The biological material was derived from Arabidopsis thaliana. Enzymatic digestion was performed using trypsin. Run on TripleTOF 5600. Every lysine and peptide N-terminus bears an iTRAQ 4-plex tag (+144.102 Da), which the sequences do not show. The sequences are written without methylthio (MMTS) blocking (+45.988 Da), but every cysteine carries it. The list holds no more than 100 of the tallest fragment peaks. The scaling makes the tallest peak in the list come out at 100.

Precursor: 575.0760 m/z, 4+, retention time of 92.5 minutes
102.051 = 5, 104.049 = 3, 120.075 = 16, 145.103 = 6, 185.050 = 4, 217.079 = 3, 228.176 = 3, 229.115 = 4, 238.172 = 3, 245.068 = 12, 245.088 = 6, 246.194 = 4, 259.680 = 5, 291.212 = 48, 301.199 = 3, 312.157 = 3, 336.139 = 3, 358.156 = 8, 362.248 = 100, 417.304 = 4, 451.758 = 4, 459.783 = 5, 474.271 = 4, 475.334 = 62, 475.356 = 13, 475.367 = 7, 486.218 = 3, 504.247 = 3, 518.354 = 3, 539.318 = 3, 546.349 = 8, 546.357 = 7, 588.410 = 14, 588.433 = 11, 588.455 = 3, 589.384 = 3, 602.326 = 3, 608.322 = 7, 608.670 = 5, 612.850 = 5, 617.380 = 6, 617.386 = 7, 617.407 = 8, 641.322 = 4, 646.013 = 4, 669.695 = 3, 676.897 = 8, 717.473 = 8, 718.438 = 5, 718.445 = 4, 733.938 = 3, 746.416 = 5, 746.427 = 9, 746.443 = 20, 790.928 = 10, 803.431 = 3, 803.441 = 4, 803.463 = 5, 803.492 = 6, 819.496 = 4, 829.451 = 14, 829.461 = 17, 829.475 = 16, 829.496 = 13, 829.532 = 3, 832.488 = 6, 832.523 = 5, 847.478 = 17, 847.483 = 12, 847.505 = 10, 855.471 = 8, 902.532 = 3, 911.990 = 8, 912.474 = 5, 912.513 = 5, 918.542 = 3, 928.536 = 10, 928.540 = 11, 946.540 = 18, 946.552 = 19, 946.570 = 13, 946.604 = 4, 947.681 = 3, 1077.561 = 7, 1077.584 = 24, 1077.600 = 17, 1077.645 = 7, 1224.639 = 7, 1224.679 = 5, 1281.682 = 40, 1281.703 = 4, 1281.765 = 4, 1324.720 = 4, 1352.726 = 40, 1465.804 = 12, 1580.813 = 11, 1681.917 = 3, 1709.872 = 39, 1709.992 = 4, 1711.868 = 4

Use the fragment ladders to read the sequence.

Precursor: m/z 575.0760; charge: 4+; neutral mass: 2296.275 Da.

y ladder (C-terminus first), start = water + proton (19.018):
y1 291.212: +272.194 = K(+144.10)
y2 362.248: +71.036 = A
y3 475.334: +113.086 = L/I
y4 588.410: +113.076 = L/I
y6 832.488: +244.078 = a gap that could be D + E, or M(+15.99) + P
Spacing between the final y ion and MH+: 1464.79 = an open gap

With a proton (1.007) as the starting point, the b ladder from the N-terminus reads:
b1 417.304: +416.297 = K(+144.10) with the terminal +144.10
b2 546.349: +129.045 = E
b3 617.386: +71.037 = A
b4 746.427: +129.041 = E
b5 847.478: +101.051 = T
b6 946.540: +99.062 = V
b7 1077.584: +131.044 = M
b8 1224.639: +147.055 = F
b? 1580.813: +356.174 = an open gap
b? 1709.872: +129.059 = E

Between the cleavages of b 1224.639 and y 832.488, by the precursor mass: 241.16 = a gap that could be L/I + Q
Between the cleavages of b 1580.813 and y 832.488, by the precursor mass: 115.01 = D

Together the steps give KEAETVMF[gap 241.16]DELLAK, with each open stretch written as its mass. Each L may be isoleucine.

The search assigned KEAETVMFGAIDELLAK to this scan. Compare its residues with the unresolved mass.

The gap of 241.16 is GAI, calculated 241.143.
The whole peptide comes to 2296.271 Da, against 2296.275 measured.

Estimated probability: 99%
Fragment ions:
m/z 238.17: y3(2+)
m/z 291.21: y1
m/z 336.14: int. MFG
m/z 362.25: y2
m/z 417.30: b1
m/z 475.33: y3
m/z 518.35: a2
m/z 546.35: b2
m/z 588.41: y4
m/z 589.38: a3
m/z 617.39: b3
m/z 717.47: y5
m/z 746.43: b4
m/z 790.93: b12(2+)
m/z 829.46: b5-18
m/z 832.49: y6
m/z 847.48: b5
m/z 911.99: b14(2+)
m/z 928.54: b6-18
m/z 928.54: y7-17
m/z 946.54: b6
m/z 1077.58: b7
m/z 1224.64: b8
m/z 1281.68: b9
m/z 1324.72: a10
m/z 1352.73: b10
m/z 1465.80: b11
m/z 1580.81: b12
m/z 1709.87: b13